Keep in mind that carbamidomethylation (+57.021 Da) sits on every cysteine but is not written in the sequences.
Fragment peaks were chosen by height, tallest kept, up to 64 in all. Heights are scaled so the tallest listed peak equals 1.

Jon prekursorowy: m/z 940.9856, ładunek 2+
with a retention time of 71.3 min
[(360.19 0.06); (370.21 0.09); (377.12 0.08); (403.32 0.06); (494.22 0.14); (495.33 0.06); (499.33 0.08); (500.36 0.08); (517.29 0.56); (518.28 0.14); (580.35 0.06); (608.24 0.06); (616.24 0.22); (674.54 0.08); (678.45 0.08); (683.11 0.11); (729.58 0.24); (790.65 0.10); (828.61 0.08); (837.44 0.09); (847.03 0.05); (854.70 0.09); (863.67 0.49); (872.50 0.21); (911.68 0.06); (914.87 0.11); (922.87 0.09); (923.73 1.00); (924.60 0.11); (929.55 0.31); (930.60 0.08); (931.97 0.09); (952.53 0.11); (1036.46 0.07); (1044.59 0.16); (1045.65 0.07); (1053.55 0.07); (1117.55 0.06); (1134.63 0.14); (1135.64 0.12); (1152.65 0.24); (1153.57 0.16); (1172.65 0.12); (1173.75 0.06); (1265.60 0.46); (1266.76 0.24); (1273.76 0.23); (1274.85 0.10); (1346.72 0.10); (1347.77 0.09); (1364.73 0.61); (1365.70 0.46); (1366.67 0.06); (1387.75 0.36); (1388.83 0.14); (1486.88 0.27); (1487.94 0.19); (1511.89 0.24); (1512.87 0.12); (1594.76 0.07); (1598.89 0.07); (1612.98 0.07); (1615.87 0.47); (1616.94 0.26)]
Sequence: HQEVNTQDTVLVFTNK(+8) (99%)
Modifications: a heavy SILAC label on K16
Elemental formula: C75[13C]6H129N21[15N]2O28
Explained intensity: 82%
Fragment annotation: 370.21 [y3]; 377.12 [b3-18]; 494.22 [b4]; 499.33 [y4-18]; 500.36 [y4-17]; 517.29 [y4]; 518.28 [y4 isotope]; 580.35 [a5]; 608.24 [b5]; 616.24 [y5]; 683.11 [b12^2+]; 729.58 [y6]; 828.61 [y7]; 837.44 [b7]; 863.67 [y15-18^2+ or b15^2+]; 872.50 [y15^2+]; 911.68 [y8-18]; 929.55 [y8]; 930.60 [y8 isotope]; 931.97 [precursor-18^2+]; 952.53 [b8]; 1036.46 [b9-17]; 1044.59 [y9]; 1045.65 [y9 isotope]; 1053.55 [b9]; 1134.63 [b10-18]; 1135.64 [b10-18 isotope]; 1152.65 [b10]; 1153.57 [b10 isotope]; 1172.65 [y10]; 1173.75 [y10 isotope]; 1265.60 [b11]; 1266.76 [b11 isotope]; 1273.76 [y11]; 1274.85 [y11 isotope]; 1346.72 [b12-18]; 1347.77 [b12-18 isotope]; 1364.73 [b12]; 1365.70 [b12 isotope]; 1387.75 [y12]; 1388.83 [y12 isotope]; 1486.88 [y13]; 1487.94 [y13 isotope]; 1511.89 [b13]; 1512.87 [b13 isotope]; 1594.76 [b14-18]; 1598.89 [y14-17]; 1612.98 [b14]; 1615.87 [y14]; 1616.94 [y14 isotope]

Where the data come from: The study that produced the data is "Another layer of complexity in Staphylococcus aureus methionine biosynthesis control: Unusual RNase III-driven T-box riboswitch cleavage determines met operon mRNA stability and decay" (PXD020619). In terms of species, the sample is from Staphylococcus aureus subsp. aureus str. Newman. The proteins underwent trypsin digestion. Dissociation method: CID. Expect fragment mass errors of up to 0.5 m/z.